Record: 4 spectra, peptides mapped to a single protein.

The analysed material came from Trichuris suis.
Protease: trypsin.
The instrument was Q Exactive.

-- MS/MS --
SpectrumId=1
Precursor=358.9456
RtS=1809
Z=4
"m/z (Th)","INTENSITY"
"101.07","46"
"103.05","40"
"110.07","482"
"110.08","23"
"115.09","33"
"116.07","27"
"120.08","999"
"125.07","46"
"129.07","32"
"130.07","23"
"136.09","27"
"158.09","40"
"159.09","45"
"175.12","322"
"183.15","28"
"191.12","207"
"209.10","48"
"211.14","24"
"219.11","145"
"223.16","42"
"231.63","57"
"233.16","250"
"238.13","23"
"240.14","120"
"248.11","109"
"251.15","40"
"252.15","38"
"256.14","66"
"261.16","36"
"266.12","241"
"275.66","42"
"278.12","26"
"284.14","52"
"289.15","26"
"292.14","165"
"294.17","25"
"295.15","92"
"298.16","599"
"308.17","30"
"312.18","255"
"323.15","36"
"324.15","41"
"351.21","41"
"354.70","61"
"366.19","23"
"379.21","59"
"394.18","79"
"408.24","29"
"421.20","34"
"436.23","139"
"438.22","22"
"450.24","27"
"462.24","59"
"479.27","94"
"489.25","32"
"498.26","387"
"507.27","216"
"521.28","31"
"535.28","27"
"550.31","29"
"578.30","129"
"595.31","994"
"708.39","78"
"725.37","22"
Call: GAHIGAAFLPWHR
Chance of being right: 0.99
Annotated peaks: 175.12 (y1) | 312.18 (y2) | 498.26 (y3) | 595.31 (y4) | 298.16 (y4++) | 708.39 (y5) | 354.70 (y5++) | 129.07 (b2) | 266.12 (b3) | 379.21 (b4) | 436.23 (b5) | 507.27 (b6) | 725.37 (b8) | 158.09 (y1-NH3) | 294.17 (y2-H2O) | 295.15 (y2-NH3) | 248.11 (b3-H2O) | 489.25 (b6-H2O) | 101.07 (a2) | 238.13 (a3) | 351.21 (a4) | 479.27 (a6) | 183.15 (int LP-CO) | 191.12 (int AF-CO) | 209.10 (int AH) | 211.14 (int LP) | 219.11 (int AF) | 223.16 (int HI-CO) | 233.16 (int FL-CO) | 251.15 (int HI) | 256.14 (int PW-CO) | 261.16 (int FL) | 284.14 (int PW) | 308.17 (int HIG) | 324.15 (int WH) | 421.20 (int PWH) | 110.07 (imm H) | 120.08 (imm F) | 159.09 (imm W)

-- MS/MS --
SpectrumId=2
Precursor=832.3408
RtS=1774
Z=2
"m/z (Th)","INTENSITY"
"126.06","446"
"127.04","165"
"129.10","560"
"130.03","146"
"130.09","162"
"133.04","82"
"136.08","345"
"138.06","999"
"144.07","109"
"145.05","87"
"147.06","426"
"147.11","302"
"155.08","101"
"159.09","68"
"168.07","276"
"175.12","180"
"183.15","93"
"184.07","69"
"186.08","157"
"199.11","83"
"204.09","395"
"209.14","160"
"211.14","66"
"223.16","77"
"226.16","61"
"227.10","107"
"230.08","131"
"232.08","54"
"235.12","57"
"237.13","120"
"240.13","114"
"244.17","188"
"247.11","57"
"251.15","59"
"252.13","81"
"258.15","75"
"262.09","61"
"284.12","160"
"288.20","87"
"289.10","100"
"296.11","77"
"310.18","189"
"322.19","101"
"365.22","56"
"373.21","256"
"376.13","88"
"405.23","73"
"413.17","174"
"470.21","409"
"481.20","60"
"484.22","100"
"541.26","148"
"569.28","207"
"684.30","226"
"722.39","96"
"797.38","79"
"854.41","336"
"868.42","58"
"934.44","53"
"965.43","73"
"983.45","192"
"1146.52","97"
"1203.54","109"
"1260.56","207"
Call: GGDC[Propionamide]GGYEGLDVC[Carbamidomethyl]YK
Chance of being right: 0.90
Annotated peaks: 147.11 (y1) | 310.18 (y2) | 470.21 (y3) | 569.28 (y4) | 684.30 (y5) | 797.38 (y6) | 854.41 (y7) | 983.45 (y8) | 1146.52 (y9) | 1203.54 (y10) | 1260.56 (y11) | 230.08 (b3) | 129.10 (y1-H2O) | 130.09 (y1-NH3) | 965.43 (y8-H2O) | 289.10 (int C[Propionamide]GG) | 133.04 (imm C(cam)) | 136.08 (imm Y)

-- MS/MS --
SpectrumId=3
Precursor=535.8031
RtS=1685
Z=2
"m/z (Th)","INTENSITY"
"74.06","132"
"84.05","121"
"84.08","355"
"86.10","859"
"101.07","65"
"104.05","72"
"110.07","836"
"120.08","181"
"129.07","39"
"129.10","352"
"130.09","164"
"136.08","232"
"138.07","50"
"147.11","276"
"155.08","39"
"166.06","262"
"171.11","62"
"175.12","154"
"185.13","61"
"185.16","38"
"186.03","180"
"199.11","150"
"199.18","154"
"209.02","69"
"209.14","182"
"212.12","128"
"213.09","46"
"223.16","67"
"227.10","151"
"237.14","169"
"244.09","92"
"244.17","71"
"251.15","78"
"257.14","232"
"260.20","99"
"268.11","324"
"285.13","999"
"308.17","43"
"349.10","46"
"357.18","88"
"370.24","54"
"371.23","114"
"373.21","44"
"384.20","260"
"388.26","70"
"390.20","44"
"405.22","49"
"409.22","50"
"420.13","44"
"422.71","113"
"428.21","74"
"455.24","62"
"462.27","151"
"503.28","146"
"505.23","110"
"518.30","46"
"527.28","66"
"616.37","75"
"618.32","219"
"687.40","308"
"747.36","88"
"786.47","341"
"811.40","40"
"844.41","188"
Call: FHVAIN[Deamidated]QLK
Chance of being right: 0.98
Annotated peaks: 147.11 (y1) | 260.20 (y2) | 388.26 (y3) | 503.28 (y4) | 616.37 (y5) | 687.40 (y6) | 786.47 (y7) | 462.27 (y8++) | 285.13 (b2) | 384.20 (b3) | 455.24 (b4) | 811.40 (b7) | 129.10 (y1-H2O) | 130.09 (y1-NH3) | 370.24 (y3-H2O) | 371.23 (y3-NH3) | 257.14 (a2) | 171.11 (int VA) | 185.13 (int AI) | 209.14 (int HV-CO) | 237.14 (int HV) | 244.09 (int N[Deamidated]Q) | 308.17 (int HVA) | 357.18 (int IN[Deamidated]Q) | 84.05 (imm Q-NH3) | 84.08 (imm K-NH3) | 86.10 (imm L/I) | 101.07 (imm Q) | 110.07 (imm H) | 120.08 (imm F)

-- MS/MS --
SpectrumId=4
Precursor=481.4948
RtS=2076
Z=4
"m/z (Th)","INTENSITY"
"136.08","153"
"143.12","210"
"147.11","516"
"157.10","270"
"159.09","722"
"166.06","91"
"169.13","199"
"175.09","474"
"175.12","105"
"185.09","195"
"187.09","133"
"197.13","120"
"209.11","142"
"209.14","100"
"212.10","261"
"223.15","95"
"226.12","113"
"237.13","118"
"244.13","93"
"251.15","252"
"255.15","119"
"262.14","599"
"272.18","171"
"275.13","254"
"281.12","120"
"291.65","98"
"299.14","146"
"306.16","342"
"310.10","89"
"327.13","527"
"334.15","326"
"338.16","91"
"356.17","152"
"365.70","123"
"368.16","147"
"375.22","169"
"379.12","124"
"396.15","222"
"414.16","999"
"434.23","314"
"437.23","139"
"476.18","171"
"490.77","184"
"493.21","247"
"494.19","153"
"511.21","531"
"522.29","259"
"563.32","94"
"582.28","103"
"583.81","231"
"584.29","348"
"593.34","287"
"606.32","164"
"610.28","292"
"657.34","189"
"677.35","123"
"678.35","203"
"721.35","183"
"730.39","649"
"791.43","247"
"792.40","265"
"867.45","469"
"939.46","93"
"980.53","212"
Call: SPNDPVFWLHHAFIDK
Chance of being right: 0.98
Annotated peaks: 147.11 (y1) | 262.14 (y2) | 375.22 (y3) | 522.29 (y4) | 593.34 (y5) | 730.39 (y6) | 365.70 (y6++) | 867.45 (y7) | 434.23 (y7++) | 980.53 (y8) | 490.77 (y8++) | 583.81 (y9++) | 657.34 (y10++) | 185.09 (b2) | 299.14 (b3) | 414.16 (b4) | 511.21 (b5) | 610.28 (b6) | 244.13 (y2-H2O) | 281.12 (b3-H2O) | 396.15 (b4-H2O) | 493.21 (b5-H2O) | 494.19 (b5-NH3) | 157.10 (a2) | 169.13 (int PV-CO) | 197.13 (int PV) | 212.10 (int PN) | 223.15 (int LH-CO) | 251.15 (int LH) | 275.13 (int HH) | 306.16 (int FW-CO) | 327.13 (int PND) | 334.15 (int FW) | 356.17 (int HAF) | 437.23 (int WLH) | 159.09 (imm W)

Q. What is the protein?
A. Tyrosinase copper-binding domain-containing protein (M513_03173, A0A085N949).

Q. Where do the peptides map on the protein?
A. FHVAINQLK (152-160), GAHIGAAFLPWHR (183-195), SPNDPVFWLHHAFIDK (337-352), GGDCGGYEGLDVCYK (444-458).

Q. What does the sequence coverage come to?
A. Coverage 11% (53/467 residues).